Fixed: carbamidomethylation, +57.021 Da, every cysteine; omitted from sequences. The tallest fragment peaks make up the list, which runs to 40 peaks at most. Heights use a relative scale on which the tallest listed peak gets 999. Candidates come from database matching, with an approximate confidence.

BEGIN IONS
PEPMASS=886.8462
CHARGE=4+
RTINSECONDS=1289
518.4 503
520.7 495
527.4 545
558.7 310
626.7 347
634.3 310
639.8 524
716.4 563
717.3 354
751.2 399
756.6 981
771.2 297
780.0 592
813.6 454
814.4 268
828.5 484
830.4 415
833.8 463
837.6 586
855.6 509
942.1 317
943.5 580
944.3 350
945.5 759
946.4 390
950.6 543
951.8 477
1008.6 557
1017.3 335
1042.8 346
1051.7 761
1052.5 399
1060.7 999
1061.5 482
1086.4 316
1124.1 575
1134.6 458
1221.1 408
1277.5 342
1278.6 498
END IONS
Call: LRCN(+0.98)GDNDCGDFSDEDDCESEPRPPCRDR (40%); alternatively LRCNGDNDCGDFSDEDDCESEPRPPCRDR selected as M+1 (20%); alternatively LRCNGDN(+0.98)DCGDFSDEDDCESEPRPPCRDR (5%)
Precursor neutral mass: 3543.356 Da
Matched peaks (best match):
- y16^2, 1017.3
- y17^2, 1060.7
- y23^3, 943.5
- b11, 1278.6
- b11^2, 639.8
- y12-H2O^2, 771.2
- y18^3 or b13^2, 756.6

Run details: Source organism: Homo sapiens. Sample details: material: blood plasma, immunodepleted of 14 abundant proteins. For digestion, trypsin was used. MS/MS on LTQ Orbitrap Elite, fragmentation by CID. Fragment m/z values are accurate only to about 0.5.